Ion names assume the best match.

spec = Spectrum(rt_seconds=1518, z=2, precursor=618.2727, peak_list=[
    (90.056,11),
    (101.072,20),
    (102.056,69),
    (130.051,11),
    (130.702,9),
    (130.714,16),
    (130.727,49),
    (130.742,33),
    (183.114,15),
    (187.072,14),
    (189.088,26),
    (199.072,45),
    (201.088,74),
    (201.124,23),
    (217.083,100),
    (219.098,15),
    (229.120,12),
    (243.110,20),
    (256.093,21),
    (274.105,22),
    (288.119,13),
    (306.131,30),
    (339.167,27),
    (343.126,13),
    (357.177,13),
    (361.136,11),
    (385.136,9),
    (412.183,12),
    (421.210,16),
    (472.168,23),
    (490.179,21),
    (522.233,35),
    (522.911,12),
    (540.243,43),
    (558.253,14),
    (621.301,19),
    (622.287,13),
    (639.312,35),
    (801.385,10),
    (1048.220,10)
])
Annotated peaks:
  90.06 y1
  219.10 y2
  306.13 y3
  229.12 b2
  357.18 b3
  558.25 b5
  801.39 b8
  201.09 y2-H2O
  288.12 y3-H2O
  339.17 b3-H2O
  540.24 b5-H2O
  639.31 b6-H2O
  102.06 a1
  201.12 a2
  256.09 int SGE-H2O
  274.11 int SGE
  361.14 int SGES
  101.07 imm. Q
Candidate: EVQNSVSGESEA (very strong)
Modified residues: none
Elemental formula: C48H78N14O24
Calculated mass: 1234.5313 Da
Intensity explained: 47%
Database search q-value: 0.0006
Protein match: MOB-like protein phocein (MOB4, Q9Y3A3)
Measured neutral mass: 1234.531 Da
Order not fixed by the main ion series: E1-V2, N4-S5, V6-G8

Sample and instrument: Taxonomy: Homo sapiens. Experimental condition: strain: Fibro-iPSC; material: cells; treatment: untreated; extract: MHC class I immunoprecipitation (W6/32). Take into account that no protease digestion was applied to these peptides. Instrument used: Q Exactive HF.